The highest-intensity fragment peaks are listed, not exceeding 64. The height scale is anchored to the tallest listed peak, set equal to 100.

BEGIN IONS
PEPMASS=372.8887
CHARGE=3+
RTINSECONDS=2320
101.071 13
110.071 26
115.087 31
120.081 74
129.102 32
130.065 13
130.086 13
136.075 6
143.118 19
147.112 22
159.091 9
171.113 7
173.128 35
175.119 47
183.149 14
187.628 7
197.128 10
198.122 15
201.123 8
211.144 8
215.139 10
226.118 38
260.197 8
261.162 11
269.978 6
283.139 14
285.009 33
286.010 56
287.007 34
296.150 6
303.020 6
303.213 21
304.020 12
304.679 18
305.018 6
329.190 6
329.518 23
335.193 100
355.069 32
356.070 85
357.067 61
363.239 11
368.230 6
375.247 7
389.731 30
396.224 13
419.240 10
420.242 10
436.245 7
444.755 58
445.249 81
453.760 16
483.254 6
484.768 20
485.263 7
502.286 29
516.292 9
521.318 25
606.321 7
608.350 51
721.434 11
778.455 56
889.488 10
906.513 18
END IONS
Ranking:
1) LPQGLSFAKR (confidence 99%)
Modifications: none
Formula: C51H85N15O13
Monoisotopic mass: 1115.6451 Da
Precursor error: -0.8 ppm
Bonds covered: 9 of 9
Protein: Acrosin (ACR, P10323)
Protein positions: 378-387
Organism: Homo sapiens
Observed mass: 1115.644 Da
Stretches of unproven order: none
Explained peaks: 101.07 immonium Q | 120.08 immonium F | 143.12 int GL-CO | 171.11 int GL | 173.13 int LS-CO | 175.12 y1 | 183.15 a2 | 187.63 y3²⁺ | 198.12 int PQ-CO | 201.12 int LS | 211.14 b2 | 226.12 int PQ | 261.16 y4²⁺ | 283.14 int PQG | 303.21 y2 | 304.68 y5²⁺ | 335.19 y9³⁺ | 368.23 a4 | 389.73 y7²⁺ | 396.22 b4 | 444.76 y8-H2O²⁺ | 445.25 y8-NH3²⁺ | 453.76 y8²⁺ | 483.25 int PQGLS | 502.29 y9²⁺ | 521.32 y4 | 608.35 y5 | 721.43 y6 | 778.46 y7 | 889.49 y8-NH3 | 906.51 y8

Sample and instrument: In terms of species, the sample is from Homo sapiens. Enzyme: trypsin. Fragment ions were generated by HCD.